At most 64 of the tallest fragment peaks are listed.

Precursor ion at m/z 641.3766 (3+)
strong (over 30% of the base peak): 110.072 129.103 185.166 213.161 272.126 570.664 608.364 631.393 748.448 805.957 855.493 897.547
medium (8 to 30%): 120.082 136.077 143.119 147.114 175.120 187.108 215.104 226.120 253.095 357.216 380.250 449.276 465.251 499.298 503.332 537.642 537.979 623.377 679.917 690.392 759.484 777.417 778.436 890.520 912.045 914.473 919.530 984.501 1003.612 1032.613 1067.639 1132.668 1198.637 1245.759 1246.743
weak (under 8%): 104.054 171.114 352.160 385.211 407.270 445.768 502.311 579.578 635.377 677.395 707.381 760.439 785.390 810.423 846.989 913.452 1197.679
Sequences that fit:
1) VLVDHLLELMKQSIKR, probability 90%
Modified residues: none | Calculated mass: 1921.1183 Da | Protein match: Integration host factor subunit alpha (C3Y92_00740, A0A4P6HFG9) | Position in protein: 28-43 | Order taken from the database: S13-K15
Assignments:
104.054	Imm-M
110.072	Imm-H
175.120	y1
185.166	a2
187.108	int(VD-CO)
213.161	b2
215.104	int(VD)
253.095	int(DH)
352.160	int(VDH)
380.250	y6++
445.768	y7++
465.251	int(LVDH)
502.311	y8++
503.332	y4
537.642	y13+++
537.979	y13+++ isotope
570.664	y14+++
608.364	y15+++
623.377	y10++
631.393	y5
635.377	prec-H2O+++
677.395	b6
679.917	y11++
748.448	y12++
759.484	y6
805.957	y13++
846.989	y14-NH3++
855.493	y14++
890.520	y7
912.045	y15++
919.530	b8
1003.612	y8
1032.613	b9
1132.668	y9
1245.759	y10

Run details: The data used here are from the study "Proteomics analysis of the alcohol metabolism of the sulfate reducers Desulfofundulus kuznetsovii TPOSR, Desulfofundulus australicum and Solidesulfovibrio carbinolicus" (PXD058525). Sample conditions: material: cells; genotype: wild type; treatment: electron donor: methanol; dose: 20 mM; medium: sulfate basal medium with cobalt and vitamin B12; time: mid-exponential phase. The proteins were cleaved with trypsin. Note that the data were acquired on Orbitrap Exploris 480 with HCD fragmentation.